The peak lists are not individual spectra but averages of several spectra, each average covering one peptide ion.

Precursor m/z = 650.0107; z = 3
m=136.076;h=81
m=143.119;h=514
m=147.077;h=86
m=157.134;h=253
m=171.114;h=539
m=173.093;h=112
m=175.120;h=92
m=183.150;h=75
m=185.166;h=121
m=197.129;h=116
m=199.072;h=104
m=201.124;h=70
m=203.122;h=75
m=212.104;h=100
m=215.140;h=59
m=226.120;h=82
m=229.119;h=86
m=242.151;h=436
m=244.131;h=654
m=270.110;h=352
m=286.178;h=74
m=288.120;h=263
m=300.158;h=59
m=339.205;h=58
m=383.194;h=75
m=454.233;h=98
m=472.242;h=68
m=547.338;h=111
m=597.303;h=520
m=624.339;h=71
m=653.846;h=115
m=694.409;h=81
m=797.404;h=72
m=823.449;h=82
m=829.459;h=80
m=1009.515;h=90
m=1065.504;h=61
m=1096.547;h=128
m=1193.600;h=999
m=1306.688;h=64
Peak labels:
mz,ion
1193.60,y(10)
171.11,b(2)
597.30,y(10)²⁺
143.12,a(2)
242.15,b(3)
270.11,int(DTA-H2O)
288.12,int(DTA)
1096.55,y(9)
653.85,y(11)²⁺
173.09,int(TA)
547.34,y(4)
1009.52,y(8)
229.12,int(ID)
823.45,y(6)
694.41,y(5)
286.18,int(TAL)
797.40,y(14)²⁺
624.34,b(7)-H2O
201.12,int(ID-CO)
1306.69,y(11)
300.16,int(AID)
Assignment: GLAIDTALPSGEEFPRFK
Match probability: 0.99
Mods: none
Molecular formula: C89H138N22O27
Taxon: Escherichia coli

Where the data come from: Organism(s): Escherichia coli. The fragments were produced by HCD.